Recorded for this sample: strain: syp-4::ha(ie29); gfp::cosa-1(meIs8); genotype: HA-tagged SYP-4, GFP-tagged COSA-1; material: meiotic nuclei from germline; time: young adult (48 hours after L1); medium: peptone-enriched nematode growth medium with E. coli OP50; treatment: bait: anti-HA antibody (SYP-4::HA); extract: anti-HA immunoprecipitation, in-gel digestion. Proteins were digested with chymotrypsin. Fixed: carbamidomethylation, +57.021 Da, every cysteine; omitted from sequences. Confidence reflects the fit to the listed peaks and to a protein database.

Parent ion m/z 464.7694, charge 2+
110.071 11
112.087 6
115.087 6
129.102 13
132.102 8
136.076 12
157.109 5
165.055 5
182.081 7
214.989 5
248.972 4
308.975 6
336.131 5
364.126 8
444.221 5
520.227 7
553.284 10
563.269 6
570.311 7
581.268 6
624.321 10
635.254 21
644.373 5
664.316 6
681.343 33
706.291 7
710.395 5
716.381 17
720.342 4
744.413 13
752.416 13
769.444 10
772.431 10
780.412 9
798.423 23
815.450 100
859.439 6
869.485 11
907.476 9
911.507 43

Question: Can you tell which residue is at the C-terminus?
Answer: Leucine or isoleucine, L/I.

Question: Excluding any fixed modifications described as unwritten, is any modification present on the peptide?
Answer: No modifications to list.

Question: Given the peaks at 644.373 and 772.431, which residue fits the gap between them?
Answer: Spacing 128.058 -> glutamine (Q), residue mass 128.059.

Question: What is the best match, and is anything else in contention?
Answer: RQERAGVL
Chance of being right: 99%
Not ruled out: n/a

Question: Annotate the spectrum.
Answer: y1 = 132.102, y6 = 644.373, y7 = 772.431, b4 = 570.311, b4-NH3 = 553.284, b5-NH3 = 624.321, b6-NH3 = 681.343, b7-NH3 = 780.412, imm. R-NH3 = 112.087

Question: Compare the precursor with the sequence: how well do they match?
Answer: The error is -0.8 ppm, given a calculated m/z of 464.7698.